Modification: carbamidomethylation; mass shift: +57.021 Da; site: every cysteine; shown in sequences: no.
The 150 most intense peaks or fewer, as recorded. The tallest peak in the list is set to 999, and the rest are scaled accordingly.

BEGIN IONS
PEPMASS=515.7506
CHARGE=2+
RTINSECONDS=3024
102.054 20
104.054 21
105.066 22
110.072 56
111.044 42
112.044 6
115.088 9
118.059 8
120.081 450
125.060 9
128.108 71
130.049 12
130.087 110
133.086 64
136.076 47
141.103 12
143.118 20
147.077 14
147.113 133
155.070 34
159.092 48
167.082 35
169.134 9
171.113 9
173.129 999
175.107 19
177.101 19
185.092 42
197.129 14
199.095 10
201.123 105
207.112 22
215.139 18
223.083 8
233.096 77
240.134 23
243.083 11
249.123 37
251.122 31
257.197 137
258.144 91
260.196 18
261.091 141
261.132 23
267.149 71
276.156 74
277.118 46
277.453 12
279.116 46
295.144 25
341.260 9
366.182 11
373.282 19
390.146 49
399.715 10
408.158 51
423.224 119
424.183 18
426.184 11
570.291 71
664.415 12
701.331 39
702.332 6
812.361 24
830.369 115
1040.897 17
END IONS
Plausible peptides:
- SIEMFFEK (prob. 0.99)
Molecular formula: C48H71N9O14S; Theoretical neutral mass: 1029.4841 Da; Mass error: +2.5 ppm; Explained intensity: 75%; Bonds covered: 6 of 7; Observed mass: 1029.487 Da; Stretches of unproven order: S1-I2
Interpreted peaks: E immonium 102.054, M immonium 104.054, F immonium 120.081, y1-17 130.087, y1 147.113, a2 173.129, b2 201.123, int. EM-28 233.096, int. FE-28 249.123, int. MF-28 251.122, y2-18 258.144, int. EM 261.091, int. FF-28 267.149, y2 276.156, int. FE 277.118, int. MF 279.116, int. FF 295.144, int. EMF-18 390.146, int. EMF 408.158, y3 423.224, int. FFE 424.183, int. MFF 426.184, y4 570.291, y5 701.331, y5 M+1 702.332, y6-18 812.361, y6 830.369

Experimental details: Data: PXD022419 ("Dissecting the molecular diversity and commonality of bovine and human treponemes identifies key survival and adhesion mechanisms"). The sample: organism: Treponema pedis; material: cell pellet. Proteins were cut into peptides with trypsin. Acquisition was done on Q Exactive.